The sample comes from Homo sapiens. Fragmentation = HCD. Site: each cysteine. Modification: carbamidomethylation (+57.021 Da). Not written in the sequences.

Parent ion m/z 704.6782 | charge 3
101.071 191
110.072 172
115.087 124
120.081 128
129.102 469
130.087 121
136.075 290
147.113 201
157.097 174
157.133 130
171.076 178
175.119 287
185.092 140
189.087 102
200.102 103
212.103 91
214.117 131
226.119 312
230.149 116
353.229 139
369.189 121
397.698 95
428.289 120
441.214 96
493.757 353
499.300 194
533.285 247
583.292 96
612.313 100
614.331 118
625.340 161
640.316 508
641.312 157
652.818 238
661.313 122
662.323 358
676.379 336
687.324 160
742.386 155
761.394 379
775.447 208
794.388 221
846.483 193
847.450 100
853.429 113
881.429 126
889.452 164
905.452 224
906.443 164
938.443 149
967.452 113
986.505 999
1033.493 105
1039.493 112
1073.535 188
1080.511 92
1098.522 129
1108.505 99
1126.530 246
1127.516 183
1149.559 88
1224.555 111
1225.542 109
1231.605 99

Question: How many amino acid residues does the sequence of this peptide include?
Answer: 22 residues.

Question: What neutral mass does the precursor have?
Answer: Taking the proton mass 1.00728 off the m/z and then multiplying by 3 gives 2111.013 Da.

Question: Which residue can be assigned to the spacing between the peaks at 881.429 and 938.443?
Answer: The step is 57.014; glycine (G) has residue mass 57.021 and matches it.

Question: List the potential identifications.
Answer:
* RGPSAGGGPGSGTSPQVEWTAR, 0.99

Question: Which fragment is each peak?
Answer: 175.119 is y1, 533.285 is y4, 662.323 is y5, 761.394 is y6, 889.452 is y7, 986.505 is y8, 493.757 is y8^2, 1073.535 is y9, 1231.605 is y11, 583.292 is b7, 640.316 is b8, 369.189 is b9^2, 794.388 is b10, 397.698 is b10^2, 881.429 is b11, 441.214 is b11^2, 938.443 is b12, 1039.493 is b13, 1126.530 is b14, 1108.505 is b14-H2O, 853.429 is a11, 1098.522 is a14, 157.097 is int(PS-CO), 171.076 is int(TS-H2O), 185.092 is int(PS), 189.087 is int(TS), 212.103 is int(GGP), 226.119 is int(PQ), 101.071 is imm Q

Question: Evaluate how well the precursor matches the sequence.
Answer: A theoretical m/z of 704.6788 puts the error at -0.8 ppm.

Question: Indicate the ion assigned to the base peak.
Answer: You are looking at y8 at m/z 986.505, which corresponds to the last 8 residues (PQVEWTAR), charge 1+.

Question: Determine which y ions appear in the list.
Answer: y1, y4, y5, y6, y7, y8, y9 and y11.

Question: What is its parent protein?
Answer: Myosin-14 (MYH14, Q7Z406), residues 32 to 53.